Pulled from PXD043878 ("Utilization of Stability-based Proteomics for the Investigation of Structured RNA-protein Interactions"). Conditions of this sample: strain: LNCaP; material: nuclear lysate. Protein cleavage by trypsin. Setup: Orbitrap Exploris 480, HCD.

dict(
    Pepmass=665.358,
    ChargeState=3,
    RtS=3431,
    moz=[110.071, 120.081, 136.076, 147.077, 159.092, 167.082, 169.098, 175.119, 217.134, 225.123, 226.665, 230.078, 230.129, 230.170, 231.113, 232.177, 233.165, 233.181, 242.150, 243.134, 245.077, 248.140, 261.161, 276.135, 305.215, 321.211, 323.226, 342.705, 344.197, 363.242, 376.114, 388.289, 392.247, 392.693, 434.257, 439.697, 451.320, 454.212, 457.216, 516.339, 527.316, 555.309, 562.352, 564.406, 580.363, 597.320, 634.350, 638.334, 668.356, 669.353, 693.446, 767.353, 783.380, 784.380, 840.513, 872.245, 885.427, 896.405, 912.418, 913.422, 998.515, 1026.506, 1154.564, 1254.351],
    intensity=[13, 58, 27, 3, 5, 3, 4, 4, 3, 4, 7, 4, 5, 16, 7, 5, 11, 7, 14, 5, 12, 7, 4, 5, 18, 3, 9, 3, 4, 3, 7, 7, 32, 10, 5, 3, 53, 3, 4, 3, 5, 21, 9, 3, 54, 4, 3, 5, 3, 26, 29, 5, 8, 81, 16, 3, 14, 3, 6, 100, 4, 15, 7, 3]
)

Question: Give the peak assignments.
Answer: imm(F) = 120.081, imm(Y) = 136.076, int. EL-H2O = 225.123, int. ND = 230.078, int. FL-CO = 233.165, int. LQ = 242.150, int. EL = 243.134, int. DE = 245.077, int. QF-CO = 248.140, int. FL = 261.161, int. QF = 276.135, tag ion = 305.215, b1 = 392.247, y1 = 451.320, a2 = 527.316, b2 = 555.309, y2-H2O = 562.352, y2 = 580.363, b3 = 669.353, y3 = 693.446, b4-NH3 = 767.353, b4 = 784.380, y4 = 840.513, a5 = 885.427, b5 = 913.422, a6 = 998.515, b6 = 1026.506, b7 = 1154.564

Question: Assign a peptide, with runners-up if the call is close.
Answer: [+304.2071]-SYNDELQFLEK[+304.2071] - very high, 99%

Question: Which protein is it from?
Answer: RNA-splicing ligase RtcB homolog (RTCB, Q9Y3I0), residues 4 to 14.